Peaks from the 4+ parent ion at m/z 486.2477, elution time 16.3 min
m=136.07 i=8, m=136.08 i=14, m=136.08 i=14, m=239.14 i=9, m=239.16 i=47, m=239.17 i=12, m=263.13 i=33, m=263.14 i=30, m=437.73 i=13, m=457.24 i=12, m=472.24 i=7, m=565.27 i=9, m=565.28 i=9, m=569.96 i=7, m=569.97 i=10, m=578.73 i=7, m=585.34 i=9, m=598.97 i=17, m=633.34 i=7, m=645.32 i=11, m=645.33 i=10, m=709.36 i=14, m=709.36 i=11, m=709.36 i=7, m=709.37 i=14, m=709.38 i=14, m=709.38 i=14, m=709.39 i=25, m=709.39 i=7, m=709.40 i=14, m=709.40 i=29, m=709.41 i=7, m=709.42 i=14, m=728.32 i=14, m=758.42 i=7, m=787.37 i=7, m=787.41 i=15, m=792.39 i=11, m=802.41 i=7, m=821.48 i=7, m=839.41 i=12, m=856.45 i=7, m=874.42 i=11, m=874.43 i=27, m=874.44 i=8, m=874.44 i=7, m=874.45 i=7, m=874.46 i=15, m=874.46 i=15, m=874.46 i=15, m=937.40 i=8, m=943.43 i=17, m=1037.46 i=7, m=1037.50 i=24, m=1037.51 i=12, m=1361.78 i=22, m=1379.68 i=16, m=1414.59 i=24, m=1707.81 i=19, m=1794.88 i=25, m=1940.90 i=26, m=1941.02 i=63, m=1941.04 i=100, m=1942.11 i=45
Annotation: y(3) +FYK (457.24); y(4) +K (585.34); y(6) +SD (787.41); y(6)^3 (263.14); y(7) +S (874.43); y(7)^2 (437.73); y(8) +Y (1037.50); y(14)^3 (569.96); y(15) +S (1794.88); y(15)^3 (598.97); b(7) (792.39); y(13)-NH3^2 (802.41); imm. Y (136.08)
Sequence: FSSKLDNIYSSDKFYK, probability 0.99
PTMs: none
Theoretical neutral mass: 1940.9520 Da
Explained intensity: 20%
Bond coverage: 8 of 15
Protein match: Apolipoprotein B-100 (APOB, P04114)
Organism: Homo sapiens
Measured neutral mass: 1940.962 Da
Order not shown by the fragments: S3-N7, S11-D12, F14-K16

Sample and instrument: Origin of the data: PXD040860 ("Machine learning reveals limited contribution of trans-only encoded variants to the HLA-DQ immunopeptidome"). The sample material stems from Homo sapiens. Recorded for this sample: run type: fraction series; strain: IHW09023; material: HLA-homozygous B lymphoblastoid cells; medium: RPMI with 15% fetal bovine serum and sodium pyruvate; extract: HLA-DQ-bound peptides (SPVL3 antibody affinity eluate); fraction: RP-HPLC fraction 20. Data were acquired on peptides that had not been treated with a protease. The instrument in this experiment was TripleTOF 5600.